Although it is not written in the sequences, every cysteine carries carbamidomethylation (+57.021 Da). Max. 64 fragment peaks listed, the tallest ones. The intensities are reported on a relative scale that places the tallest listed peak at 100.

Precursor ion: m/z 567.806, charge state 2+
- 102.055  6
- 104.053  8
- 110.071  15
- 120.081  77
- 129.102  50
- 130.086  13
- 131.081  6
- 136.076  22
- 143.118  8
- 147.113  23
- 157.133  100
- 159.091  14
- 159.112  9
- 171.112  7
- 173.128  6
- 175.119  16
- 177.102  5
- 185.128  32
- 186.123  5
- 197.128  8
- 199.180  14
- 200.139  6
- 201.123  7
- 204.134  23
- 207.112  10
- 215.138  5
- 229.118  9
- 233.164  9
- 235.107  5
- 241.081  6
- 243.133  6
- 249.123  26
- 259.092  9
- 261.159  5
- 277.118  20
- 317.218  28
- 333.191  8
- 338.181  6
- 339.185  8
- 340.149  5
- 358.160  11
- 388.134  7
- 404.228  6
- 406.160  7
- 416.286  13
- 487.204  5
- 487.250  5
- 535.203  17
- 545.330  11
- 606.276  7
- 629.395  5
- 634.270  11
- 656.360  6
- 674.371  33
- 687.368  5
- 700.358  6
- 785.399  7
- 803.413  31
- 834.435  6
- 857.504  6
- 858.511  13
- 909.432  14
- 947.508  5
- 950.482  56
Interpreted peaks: 147.113 [y1 +K] | 204.134 [y2 +G] | 317.218 [y3 +L] | 416.286 [y4 +V] | 545.330 [y5 +E] | 674.371 [y6 +E] | 803.413 [y7 +E] | 950.482 [y8 +F] | 185.128 [b2 +AI] | 129.102 [y1-H2O] | 130.086 [y1-NH3] | 186.123 [y2-H2O] | 656.360 [y6-H2O] | 785.399 [y7-H2O] | 157.133 [a2] | 143.118 [internal LG-CO] | 171.112 [internal LG] | 201.123 [internal EV-CO] | 229.118 [internal EV] | 233.164 [internal IF-CO] | 241.081 [internal EE-H2O] | 249.123 [internal FE-CO] | 259.092 [internal EE] | 261.159 [internal IF] | 277.118 [internal FE] | 340.149 [internal EEV-H2O] | 358.160 [internal EEV] | 388.134 [internal EEE] | 406.160 [internal FEE] | 487.204 [internal EEEV] | 535.203 [internal FEEE] | 102.055 [imm E] | 120.081 [imm F]
Peptide call: AIFEEEVLGK, probability 99%
PTMs: none
Share of listed intensity explained: 72%
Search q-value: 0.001
Observed mass: 1133.597 Da

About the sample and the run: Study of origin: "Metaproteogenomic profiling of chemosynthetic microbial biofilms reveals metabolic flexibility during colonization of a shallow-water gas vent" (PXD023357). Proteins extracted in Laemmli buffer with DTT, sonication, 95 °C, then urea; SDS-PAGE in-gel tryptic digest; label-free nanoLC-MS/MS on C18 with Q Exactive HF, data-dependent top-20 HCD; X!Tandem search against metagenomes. The sample: organism: microbial mat metagenome (Epsilon- and Gammaproteobacteria); material: filamentous microbial biofilm; setting: shallow-water marine gas vent, about 3 m depth; extract: total protein, Laemmli buffer and urea, in-gel trypsin digest; method: label-free nanoLC-MS/MS, C18, Q Exactive HF, data-dependent acquisition. Digestion protease: trypsin.